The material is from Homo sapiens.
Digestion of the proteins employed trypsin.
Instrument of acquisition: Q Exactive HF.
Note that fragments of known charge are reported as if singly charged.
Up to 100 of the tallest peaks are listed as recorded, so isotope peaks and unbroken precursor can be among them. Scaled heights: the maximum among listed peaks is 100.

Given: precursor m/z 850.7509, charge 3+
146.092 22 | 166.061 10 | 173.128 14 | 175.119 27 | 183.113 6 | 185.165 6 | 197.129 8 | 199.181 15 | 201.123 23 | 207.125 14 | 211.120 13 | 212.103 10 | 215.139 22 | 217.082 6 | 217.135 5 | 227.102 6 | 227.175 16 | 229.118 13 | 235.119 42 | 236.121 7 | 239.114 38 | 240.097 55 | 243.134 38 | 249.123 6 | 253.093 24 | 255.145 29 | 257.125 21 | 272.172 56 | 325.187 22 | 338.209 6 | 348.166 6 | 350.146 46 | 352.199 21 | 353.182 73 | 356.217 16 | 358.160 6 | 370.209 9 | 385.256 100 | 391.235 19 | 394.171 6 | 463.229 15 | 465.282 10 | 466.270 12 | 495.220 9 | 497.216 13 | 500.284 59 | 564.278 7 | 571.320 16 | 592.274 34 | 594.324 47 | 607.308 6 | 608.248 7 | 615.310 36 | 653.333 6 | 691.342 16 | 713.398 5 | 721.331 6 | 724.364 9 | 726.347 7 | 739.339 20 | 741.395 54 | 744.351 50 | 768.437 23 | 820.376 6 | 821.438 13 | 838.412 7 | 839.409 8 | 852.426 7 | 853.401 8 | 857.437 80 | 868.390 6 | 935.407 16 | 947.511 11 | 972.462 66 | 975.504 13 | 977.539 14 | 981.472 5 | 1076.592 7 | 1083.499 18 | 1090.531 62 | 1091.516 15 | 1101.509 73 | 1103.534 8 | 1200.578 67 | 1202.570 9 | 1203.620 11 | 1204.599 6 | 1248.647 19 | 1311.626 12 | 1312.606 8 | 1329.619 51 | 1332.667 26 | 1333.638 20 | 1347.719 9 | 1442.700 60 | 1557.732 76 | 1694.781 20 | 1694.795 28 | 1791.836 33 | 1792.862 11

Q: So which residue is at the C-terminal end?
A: R = arginine.

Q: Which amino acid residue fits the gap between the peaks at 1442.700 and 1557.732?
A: gap=115.032; residue=aspartate (D); residue mass=115.027

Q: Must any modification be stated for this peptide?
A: No reportable modification.

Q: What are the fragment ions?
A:
mz,ion
385.256,y3+
857.437,y7+
1557.732,y13+
353.182,b3-NH3+
1101.509,y9+
1200.578,y10+
972.462,y8+
1090.531,b9-H2O+
1442.700,y12+
500.284,y4+
272.172,y2+
240.097,b2-NH3+
741.395,b6-H2O+
1329.619,y11+
744.351,y6+
594.324,b5-H2O+
350.146,internal-PHD
235.119,internal-PH
243.134,internal-LE
239.114,b2-H2O+
615.310,y5+
592.274,y10-NH3++
1791.836,y15+
255.145,y2-NH3+
175.119,y1+
1332.667,b11-H2O+
253.093,internal-HD
201.123,internal-DL-CO
215.139,internal-LE-CO
257.125,b2+
352.199,b3-H2O+
1694.781,y14+
1333.638,b11-NH3+
1083.499,b18++
227.175,internal-LL
691.342,internal-PHDLEV
356.217,internal-LLE
199.181,internal-LL-CO
463.229,internal-PHDL
1091.516,b9-NH3+
207.125,internal-PH-CO
497.216,internal-FPHD
229.118,internal-DL
975.504,b8-H2O+
466.270,b4-NH3+
1203.620,b10-H2O+
465.282,b4-H2O+
370.209,b3+
495.220,internal-HDLE
726.347,y6-H2O+
236.121,internal-PH iso1
358.160,internal-DLE
338.209,internal-LLE-H2O
1204.599,b10-NH3+

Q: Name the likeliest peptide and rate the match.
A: QQLLEFPHDLEVEDLEDDIPR, 0.99

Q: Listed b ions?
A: b2, b3 and b18.

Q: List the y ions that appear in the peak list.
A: y1, y2, y3, y4, y5, y6, y7, y8, y9, y10, y11, y12, y13, y14 and y15.

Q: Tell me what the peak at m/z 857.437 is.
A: m/z 857.437: y7+, the last 7 residues (LEDDIPR), charge 1+.